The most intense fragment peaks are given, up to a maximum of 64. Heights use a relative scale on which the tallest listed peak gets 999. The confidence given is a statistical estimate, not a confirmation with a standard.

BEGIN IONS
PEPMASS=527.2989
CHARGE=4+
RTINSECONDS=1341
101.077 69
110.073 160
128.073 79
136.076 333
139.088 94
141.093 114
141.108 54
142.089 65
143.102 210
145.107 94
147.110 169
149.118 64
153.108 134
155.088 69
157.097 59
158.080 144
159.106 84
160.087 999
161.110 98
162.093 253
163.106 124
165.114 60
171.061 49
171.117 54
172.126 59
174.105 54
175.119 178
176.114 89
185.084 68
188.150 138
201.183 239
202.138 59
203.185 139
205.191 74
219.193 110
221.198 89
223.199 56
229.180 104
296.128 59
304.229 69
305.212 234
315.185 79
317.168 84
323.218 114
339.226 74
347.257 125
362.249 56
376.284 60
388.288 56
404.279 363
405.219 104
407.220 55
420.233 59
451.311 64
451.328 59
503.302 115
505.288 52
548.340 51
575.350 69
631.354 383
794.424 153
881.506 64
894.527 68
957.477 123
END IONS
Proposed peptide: (+304.21)-VPTDK(+304.21)YYGAQTVR
Confidence: 99%
PTMs: an iTRAQ 8-plex tag on the N-terminus and an iTRAQ 8-plex tag on K5
Molecular formula: C81[13C]14H152N24[15N]2O27
Precursor mass error: -3.1 ppm
Matched intensity: 26%
Bond coverage: 6 of 12
Protein match: Fumarate hydratase, mitochondrial (Fh, P97807)
Explained peaks: 175.119 = y1, 503.302 = y4, 631.354 = y6, 794.424 = y7, 957.477 = y8, 404.279 = b1, 575.350 = b5^2, 376.284 = a1, 136.076 = imm. Y, 305.212 = cleaved tag

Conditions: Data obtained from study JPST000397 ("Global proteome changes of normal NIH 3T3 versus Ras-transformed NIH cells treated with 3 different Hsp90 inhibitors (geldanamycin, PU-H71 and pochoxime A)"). Source species: Mus musculus. Sample details: material: cultured fibroblast cells; time: 24 h treatment; medium: DMEM with 10% fetal bovine serum; mixed in run: normal NIH-3T3 and Ras-transformed NIH-3T3 cells treated with vehicle (DMSO), geldanamycin, PU-H71 or pochoxime A. Digestion protease: trypsin. What were the spectra measured on? TripleTOF 5600.